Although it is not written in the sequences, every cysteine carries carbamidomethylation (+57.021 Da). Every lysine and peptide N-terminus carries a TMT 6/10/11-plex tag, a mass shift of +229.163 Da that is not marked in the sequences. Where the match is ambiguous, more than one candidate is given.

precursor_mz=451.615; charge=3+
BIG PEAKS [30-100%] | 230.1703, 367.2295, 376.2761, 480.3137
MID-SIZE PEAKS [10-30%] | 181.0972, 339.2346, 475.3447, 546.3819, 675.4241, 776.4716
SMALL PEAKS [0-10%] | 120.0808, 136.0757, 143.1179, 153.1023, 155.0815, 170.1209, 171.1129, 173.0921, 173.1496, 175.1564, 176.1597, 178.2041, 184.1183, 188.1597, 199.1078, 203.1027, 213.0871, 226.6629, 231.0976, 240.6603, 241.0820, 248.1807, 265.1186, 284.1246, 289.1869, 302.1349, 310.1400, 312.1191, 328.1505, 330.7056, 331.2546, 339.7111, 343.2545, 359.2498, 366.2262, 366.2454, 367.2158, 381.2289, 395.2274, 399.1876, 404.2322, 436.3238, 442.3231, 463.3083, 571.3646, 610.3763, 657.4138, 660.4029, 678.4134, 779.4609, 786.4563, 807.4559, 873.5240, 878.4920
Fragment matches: {"y1 +K": 376.2761, "y2 +V": 475.3447, "y3 +A": 546.3819, "y4 +E": 675.4241, "y5 +T": 776.4716, "y6 +P": 873.5240, "b1 +H": 367.2295, "b1^2+": 184.1183, "b2 +I": 480.3137, "b2^2+": 240.6603, "b3^2+ +P": 289.1869, "b4 +T": 678.4134, "b4^2+": 339.7111, "b5 +E": 807.4559, "b5^2+": 404.2322, "b6 +A": 878.4920, "y1-NH3": 359.2498, "y4-H2O": 657.4138, "b4-H2O": 660.4029, "b4-H2O^2+": 330.7056, "b5-H2O^2+": 395.2274, "a1": 339.2346, "a5": 779.4609, "internal-AV-CO": 143.1179, "internal-AV": 171.1129, "internal-PT-H2O": 181.0972, "internal-PT": 199.1078, "internal-TE-CO": 203.1027, "internal-TE-H2O": 213.0871, "internal-TE": 231.0976, "internal-TEA-H2O": 284.1246, "internal-TEA": 302.1349, "internal-PTE-H2O": 310.1400, "internal-PTE": 328.1505, "internal-PTEA": 399.1876, "cleaved tag": 230.1703}
Assignment: HIPTEAVK 99%
Molecular formula: C56[13C]8H107N13[15N]2O16; Monoisotopic mass: 1351.8229 Da; Intensity explained: 88%; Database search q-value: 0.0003

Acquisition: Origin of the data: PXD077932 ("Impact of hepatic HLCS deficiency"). The sample under study is from Mus musculus. Experimental condition: run type: fraction series; material: liver; genotype: Hlcs floxed; time: 24 h fasted; tmt mix: eGFP-injected control and iCre-injected Hlcs liver knockout; fraction: 3. Proteolytic enzyme: trypsin. MS/MS on Orbitrap Fusion Lumos, fragmentation by HCD.